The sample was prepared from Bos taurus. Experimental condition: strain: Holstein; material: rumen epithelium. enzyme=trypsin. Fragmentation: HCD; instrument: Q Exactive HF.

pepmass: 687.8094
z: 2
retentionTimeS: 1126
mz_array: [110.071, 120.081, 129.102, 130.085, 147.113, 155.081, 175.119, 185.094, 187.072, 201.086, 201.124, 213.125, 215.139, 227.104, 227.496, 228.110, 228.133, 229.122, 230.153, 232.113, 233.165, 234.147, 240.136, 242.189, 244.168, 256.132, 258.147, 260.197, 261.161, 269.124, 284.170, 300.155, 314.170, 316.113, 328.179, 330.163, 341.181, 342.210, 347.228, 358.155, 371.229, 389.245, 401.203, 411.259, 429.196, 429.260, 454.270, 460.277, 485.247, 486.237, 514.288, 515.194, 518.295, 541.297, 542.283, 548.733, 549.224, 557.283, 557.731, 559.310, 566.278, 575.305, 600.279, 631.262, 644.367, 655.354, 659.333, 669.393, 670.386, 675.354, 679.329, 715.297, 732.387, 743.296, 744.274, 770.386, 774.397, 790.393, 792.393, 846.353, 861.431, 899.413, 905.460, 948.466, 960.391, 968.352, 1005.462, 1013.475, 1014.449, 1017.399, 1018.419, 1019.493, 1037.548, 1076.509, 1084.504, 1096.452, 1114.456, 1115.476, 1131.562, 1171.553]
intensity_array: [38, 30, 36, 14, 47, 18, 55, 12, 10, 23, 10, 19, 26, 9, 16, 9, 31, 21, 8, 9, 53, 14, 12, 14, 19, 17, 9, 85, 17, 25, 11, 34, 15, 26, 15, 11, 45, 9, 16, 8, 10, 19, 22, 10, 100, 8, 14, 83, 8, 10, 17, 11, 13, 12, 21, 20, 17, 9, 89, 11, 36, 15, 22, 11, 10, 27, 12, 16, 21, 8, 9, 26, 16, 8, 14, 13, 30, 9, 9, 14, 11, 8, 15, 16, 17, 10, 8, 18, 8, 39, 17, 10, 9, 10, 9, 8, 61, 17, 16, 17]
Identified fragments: 147.113 [y(1)] | 284.170 [y(2)] | 485.247 [y(4)] | 600.279 [y(5)] | 715.297 [y(6)] | 358.155 [y(6)(2+)] | 846.353 [y(7)] | 960.391 [y(8)] | 1017.399 [y(9)] | 1114.456 [y(10)] | 557.731 [y(10)(2+)] | 631.262 [y(11)(2+)] | 261.161 [b(2)] | 129.102 [y(1)-H2O] | 130.085 [y(1)-NH3] | 1096.452 [y(10)-H2O] | 548.733 [y(10)-H2O(2+)] | 549.224 [y(10)-NH3(2+)] | 233.165 [a(2)] | 269.124 [internal-PGN] | 515.194 [internal-PGNMD] | 110.071 [imm(H)] | 120.081 [imm(F)]
First choice: IFPGNMDN(+0.98)NSHK (moderate, 80%); else IFPGNMDNN(+0.98)SHK (very low, 15%)
Observed mass: 1373.604 Da